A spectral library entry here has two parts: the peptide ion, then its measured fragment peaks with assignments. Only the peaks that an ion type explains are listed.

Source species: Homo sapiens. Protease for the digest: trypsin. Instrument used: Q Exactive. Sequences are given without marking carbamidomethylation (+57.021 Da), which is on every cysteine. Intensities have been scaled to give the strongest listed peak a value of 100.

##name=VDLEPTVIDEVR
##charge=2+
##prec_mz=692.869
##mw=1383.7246
215.103 1 = b2+; 243.134 1 = int(LE); 274.187 1 = y2+; 328.186 2 = b3+; 403.230 2 = y3+; 464.758 3 = y8++;
518.256 2 = y4+; 631.341 6 = y5+; 730.409 6 = y6+; 831.457 8 = y7+; 910.495 7 = y8-H2O+; 928.509 100 = y8+;
1039.542 5 = y9-H2O+; 1057.552 11 = y9+; 1170.637 6 = y10+
Chance of being right: 99%

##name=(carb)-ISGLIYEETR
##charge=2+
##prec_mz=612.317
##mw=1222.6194
129.102 5 = a1+; 136.076 1 = imm Y; 157.097 3 = b1+; 175.119 1 = y1+; 258.145 2 = int(SGL); 276.167 4 = y2+;
283.140 9 = b3-H2O+; 301.151 6 = b3+; 386.242 1 = a4+; 405.210 3 = y3+; 414.235 4 = b4+; 534.252 5 = y4+;
697.315 51 = y5+; 810.400 63 = y6+; 980.508 30 = y8+; 1067.535 100 = y9+
Chance of being right: 90%

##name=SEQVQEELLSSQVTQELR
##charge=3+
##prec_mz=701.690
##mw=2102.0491
175.119 2 = y1+; 189.087 1 = a2+; 217.082 2 = b2+; 258.109 2 = int(EQ); 288.204 4 = y2+; 345.141 8 = b3+;
372.178 1 = int(EEL); 387.152 4 = int(QEE); 417.248 4 = y3+; 428.237 1 = y7-H2O++; 444.209 4 = b4+; 486.219 1 = int(VQEE);
500.236 2 = int(QEEL); 528.281 2 = y4-NH3+; 545.302 11 = y4+; 572.267 4 = b5+; 646.353 65 = y5+; 683.296 5 = b6-H2O+;
745.421 58 = y6+; 830.353 20 = b7+; 856.456 13 = y7-NH3+; 873.481 29 = y7+; 925.426 13 = b8-H2O+; 960.511 47 = y8+;
1029.529 16 = y9-H2O+; 1047.545 100 = y9+; 1160.629 33 = y10+
Chance of being right: 99%

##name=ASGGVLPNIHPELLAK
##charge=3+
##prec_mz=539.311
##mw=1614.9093
129.103 1 = y1-H2O+; 131.082 2 = a2+; 147.113 1 = y1+; 159.077 2 = b2+; 202.082 1 = int(SGG); 212.103 3 = int(PN);
214.119 4 = int(GGV); 218.151 2 = y2+; 301.151 2 = int(SGGV); 325.187 4 = int(LPN); 340.186 2 = int(PEL); 444.319 2 = y4+;
453.274 2 = int(PELL); 462.247 7 = int(PNIH); 517.805 5 = y9++; 566.331 43 = y10++; 622.877 14 = y11++; 670.415 50 = y6+;
789.468 10 = y7-H2O+; 807.472 24 = y7+; 1034.602 12 = y9+; 1131.656 100 = y10+
Chance of being right: 99%